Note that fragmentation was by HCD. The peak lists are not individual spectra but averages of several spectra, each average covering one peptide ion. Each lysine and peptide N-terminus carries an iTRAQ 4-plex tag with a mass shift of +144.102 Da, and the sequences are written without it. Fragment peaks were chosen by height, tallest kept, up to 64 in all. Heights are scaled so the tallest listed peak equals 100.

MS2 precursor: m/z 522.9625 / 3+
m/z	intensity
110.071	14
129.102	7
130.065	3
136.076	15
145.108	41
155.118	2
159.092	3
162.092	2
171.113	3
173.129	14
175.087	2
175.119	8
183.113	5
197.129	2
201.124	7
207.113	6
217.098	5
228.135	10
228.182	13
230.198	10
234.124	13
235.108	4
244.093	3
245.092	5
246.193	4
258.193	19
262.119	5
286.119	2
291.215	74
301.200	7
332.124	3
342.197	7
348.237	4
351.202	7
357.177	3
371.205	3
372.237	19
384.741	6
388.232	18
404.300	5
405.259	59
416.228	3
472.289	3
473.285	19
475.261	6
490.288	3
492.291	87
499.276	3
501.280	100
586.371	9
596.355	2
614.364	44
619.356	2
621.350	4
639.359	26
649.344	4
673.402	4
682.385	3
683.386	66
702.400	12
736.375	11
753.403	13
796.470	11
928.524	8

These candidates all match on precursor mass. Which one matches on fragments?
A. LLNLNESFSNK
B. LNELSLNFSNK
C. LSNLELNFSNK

The answer is B. The counts of b and y ions that match are 6 for A, 10 for B and 7 for C.

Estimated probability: 0.99
Marked peaks: 501.280 is b(3) | 492.291 is y(3) | 291.215 is y(1) | 683.386 is b(5)-H2O | 405.259 is y(2) | 614.364 is b(4) | 145.108 is tag ion | 639.359 is y(4) | 372.237 is b(2) | 258.193 is b(1) | 473.285 is a(3) | 388.232 is y(2)-NH3 | 173.129 is internal LS-CO | 234.124 is internal NF-CO | 753.403 is y(5) | 736.375 is y(5)-NH3 | 796.470 is b(6)-H2O | 228.135 is internal LN | 230.198 is a(1) | 586.371 is a(4) | 928.524 is b(7) | 201.124 is internal LS | 207.113 is internal FS-CO | 475.261 is y(3)-NH3 | 217.098 is internal FS-H2O | 183.113 is internal LS-H2O | 262.119 is internal NF | 621.350 is y(4)-H2O | 235.108 is internal FS | 244.093 is internal NE | 357.177 is internal NEL | 596.355 is b(4)-H2O